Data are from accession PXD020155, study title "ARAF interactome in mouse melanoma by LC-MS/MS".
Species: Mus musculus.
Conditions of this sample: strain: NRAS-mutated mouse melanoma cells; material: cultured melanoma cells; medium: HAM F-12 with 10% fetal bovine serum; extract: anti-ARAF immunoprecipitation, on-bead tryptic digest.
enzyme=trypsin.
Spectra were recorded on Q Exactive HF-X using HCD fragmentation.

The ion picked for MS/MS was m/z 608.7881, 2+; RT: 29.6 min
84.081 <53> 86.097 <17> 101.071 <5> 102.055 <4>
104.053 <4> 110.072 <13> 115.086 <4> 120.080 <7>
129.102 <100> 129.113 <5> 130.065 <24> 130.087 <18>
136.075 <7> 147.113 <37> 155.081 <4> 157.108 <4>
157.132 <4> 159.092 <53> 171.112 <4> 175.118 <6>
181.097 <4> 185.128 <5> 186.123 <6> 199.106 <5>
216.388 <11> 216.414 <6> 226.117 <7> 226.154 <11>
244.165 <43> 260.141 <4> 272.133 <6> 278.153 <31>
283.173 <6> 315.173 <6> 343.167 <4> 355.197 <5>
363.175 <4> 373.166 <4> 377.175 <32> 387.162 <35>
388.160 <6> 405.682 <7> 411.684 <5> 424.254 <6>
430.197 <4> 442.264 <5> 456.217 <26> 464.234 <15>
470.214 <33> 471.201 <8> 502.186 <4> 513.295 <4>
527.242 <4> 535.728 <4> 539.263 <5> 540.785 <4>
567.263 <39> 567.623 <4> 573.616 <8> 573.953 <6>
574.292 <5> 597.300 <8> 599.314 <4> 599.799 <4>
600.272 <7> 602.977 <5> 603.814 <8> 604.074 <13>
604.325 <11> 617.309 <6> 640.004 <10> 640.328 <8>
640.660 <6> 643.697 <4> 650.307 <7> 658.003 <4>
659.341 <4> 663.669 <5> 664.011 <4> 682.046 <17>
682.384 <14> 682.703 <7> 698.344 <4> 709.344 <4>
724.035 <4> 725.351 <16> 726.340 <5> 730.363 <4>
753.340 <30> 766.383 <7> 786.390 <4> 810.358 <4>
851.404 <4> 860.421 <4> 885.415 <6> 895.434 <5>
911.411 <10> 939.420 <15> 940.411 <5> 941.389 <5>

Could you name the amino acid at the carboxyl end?
Lysine (K)

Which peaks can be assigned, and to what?
y1 (147.113), y2 (278.153), y3 (464.234), y4 (650.307), b3 (343.167), b4 (430.197), b5 (567.263), b6 (753.340), b6^2 (377.175), b7 (939.420), b7^2 (470.214), b8^2 (535.728), y1-H2O (129.102), y1-NH3 (130.087), y2-H2O (260.141), a1 (129.113), a3 (315.173), a6 (725.351), prec-NH3^2 (600.272), immonium K-NH3 (84.081), immonium E (102.055), immonium M (104.053), immonium H (110.072), immonium W (159.092)

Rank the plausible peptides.
RGESHWWMK 99%

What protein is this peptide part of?
E3 ubiquitin-protein ligase MYCBP2 (Mycbp2, Q7TPH6), residues 4227 to 4235.

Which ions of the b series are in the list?
b3, b4, b5, b6, b7 and b8.

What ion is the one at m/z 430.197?
Ion b4 is the peak at m/z 430.197: the first 4 residues (RGES), charge 1+.